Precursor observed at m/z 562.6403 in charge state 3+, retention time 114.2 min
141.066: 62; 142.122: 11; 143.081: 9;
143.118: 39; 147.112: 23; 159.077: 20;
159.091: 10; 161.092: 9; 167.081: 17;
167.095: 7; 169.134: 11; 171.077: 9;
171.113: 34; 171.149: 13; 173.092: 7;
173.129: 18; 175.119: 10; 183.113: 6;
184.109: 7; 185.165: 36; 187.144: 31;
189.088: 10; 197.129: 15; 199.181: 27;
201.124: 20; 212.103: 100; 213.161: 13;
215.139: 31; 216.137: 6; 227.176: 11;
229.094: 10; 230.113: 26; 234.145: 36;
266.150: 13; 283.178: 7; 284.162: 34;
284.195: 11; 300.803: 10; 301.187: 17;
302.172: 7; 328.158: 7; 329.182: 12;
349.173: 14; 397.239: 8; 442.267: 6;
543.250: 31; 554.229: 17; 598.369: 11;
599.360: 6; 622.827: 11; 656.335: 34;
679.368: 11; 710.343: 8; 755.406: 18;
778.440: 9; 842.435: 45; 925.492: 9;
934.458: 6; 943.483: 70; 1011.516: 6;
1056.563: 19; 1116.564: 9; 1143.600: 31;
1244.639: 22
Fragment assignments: 141.066 = b2-H2O, 143.118 = internal-AV-CO, 147.112 = y1, 159.077 = b2, 161.092 = internal-TS-CO, 171.077 = internal-TS-H2O, 171.113 = internal-AV, 173.092 = internal-TA, 173.129 = internal-SL-CO, 183.113 = internal-SL-H2O, 185.165 = internal-VL-CO, 187.144 = internal-LT-CO, 189.088 = internal-TS, 197.129 = internal-LT-H2O, 201.124 = internal-SL, 212.103 = b3-H2O, 213.161 = internal-VL, 215.139 = internal-LT, 216.137 = y2-H2O, 230.113 = b3, 234.145 = y2, 284.162 = internal-LTS-H2O, 284.195 = internal-AVL, 301.187 = a4, 302.172 = internal-LTS, 329.182 = b4, 349.173 = y3, 442.267 = b5, 543.250 = y4, 622.827 = y11++, 656.335 = y5, 679.368 = y12++, 755.406 = y6, 842.435 = y7, 943.483 = y8, 1056.563 = y9, 1143.600 = y10, 1244.639 = y11
Sequence: GTAVLTSLTSVLH(cam)DSK
Probability: 90%
Formula: C72H124N20O26
Precursor error: -0.3 ppm
Matched intensity: 78%
Backbone bonds with an ion: 14 of 15
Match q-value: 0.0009
Species: Rattus norvegicus
Order taken from the database: G1-T2

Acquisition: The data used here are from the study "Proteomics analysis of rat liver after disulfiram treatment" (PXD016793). Sample species: Rattus norvegicus. Digestion protease: trypsin. The mass spectrometer used was Q Exactive, with HCD as the fragmentation method.